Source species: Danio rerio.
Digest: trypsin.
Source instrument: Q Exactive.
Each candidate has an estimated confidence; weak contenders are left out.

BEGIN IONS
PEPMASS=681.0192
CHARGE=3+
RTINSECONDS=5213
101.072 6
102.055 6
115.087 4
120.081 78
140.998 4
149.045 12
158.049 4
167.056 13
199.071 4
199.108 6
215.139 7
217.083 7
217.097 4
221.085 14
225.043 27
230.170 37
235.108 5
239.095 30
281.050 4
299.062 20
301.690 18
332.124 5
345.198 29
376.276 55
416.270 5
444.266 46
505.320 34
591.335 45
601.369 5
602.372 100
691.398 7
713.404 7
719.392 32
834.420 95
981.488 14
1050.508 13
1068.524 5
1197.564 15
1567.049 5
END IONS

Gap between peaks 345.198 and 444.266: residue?
The interval measures 99.068 and matches valine (V), residue mass 99.068.

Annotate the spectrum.
| m/z | ion |
|---|---|
| 376.276 | y1 +K[TMT6plex] |
| 505.320 | y2 +E |
| 602.372 | y3 +P |
| 301.690 | y3^2 |
| 345.198 | b1 +[TMT6plex]-D |
| 444.266 | b2 +V |
| 591.335 | b3 +F |
| 719.392 | b4 +Q |
| 834.420 | b5 +D |
| 981.488 | b6 +F |
| 1068.524 | b7 +S |
| 1197.564 | b8 +E |
| 713.404 | y4-18 |
| 1050.508 | b7-18 |
| 416.270 | a2 |
| 691.398 | a4 |
| 199.071 | internal-SE-18 |
| 217.083 | internal-SE |
| 217.097 | internal-FS-18 |
| 235.108 | internal-FS |
| 101.072 | Q immonium |
| 102.055 | E immonium |
| 120.081 | F immonium |
| 230.170 | cleaved tag |

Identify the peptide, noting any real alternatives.
[TMT6plex]-DVFQDFSELEPEK[TMT6plex] (high)

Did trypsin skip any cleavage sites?
None.